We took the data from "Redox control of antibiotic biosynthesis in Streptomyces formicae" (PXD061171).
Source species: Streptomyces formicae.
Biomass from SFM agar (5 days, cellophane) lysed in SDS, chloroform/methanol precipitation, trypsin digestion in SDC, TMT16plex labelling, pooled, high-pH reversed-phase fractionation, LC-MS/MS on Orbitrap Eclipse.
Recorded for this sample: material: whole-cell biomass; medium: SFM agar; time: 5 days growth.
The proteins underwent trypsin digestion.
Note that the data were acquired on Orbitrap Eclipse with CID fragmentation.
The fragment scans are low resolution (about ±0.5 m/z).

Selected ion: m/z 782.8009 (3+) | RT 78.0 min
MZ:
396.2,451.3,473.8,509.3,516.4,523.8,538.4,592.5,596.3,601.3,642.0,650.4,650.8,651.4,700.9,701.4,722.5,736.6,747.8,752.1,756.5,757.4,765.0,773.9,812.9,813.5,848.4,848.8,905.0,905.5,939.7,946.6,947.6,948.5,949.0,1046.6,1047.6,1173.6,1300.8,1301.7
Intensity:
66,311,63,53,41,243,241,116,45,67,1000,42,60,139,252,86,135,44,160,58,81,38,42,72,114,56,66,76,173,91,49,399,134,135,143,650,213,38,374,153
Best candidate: (tmtpro)-GLVTEAAPGTVPQVALSK(tmtpro)
Confidence: fairly high, 90%
Modifications: a TMTpro tag on the N-terminus and a TMTpro tag on K18 | Elemental formula: C93[13C]14H182N22[15N]4O31 | Calculated mass: 2345.3815 Da | Intensity explained: 81% | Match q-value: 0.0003 | Species: Streptomyces formicae
Interpreted peaks: y1 451.3 | b7++ 473.8 | y7++ 523.8 | y2 538.4 | b10-H2O++ 592.5 | b10++ 601.3 | b11-H2O++ 642.0 | b11++ 650.8 | y3 651.4 | y11++ 700.9 | y4 722.5 | y12++ 736.6 | b14++ 812.9 | b15++ 848.4 | b16++ 905.0 | b17-H2O++ 939.7 | b7 946.6 | b7 isotope 947.6 | b17++ 949.0 | y7 1046.6 | y7 isotope 1047.6 | b11 1300.8 | b11 isotope 1301.7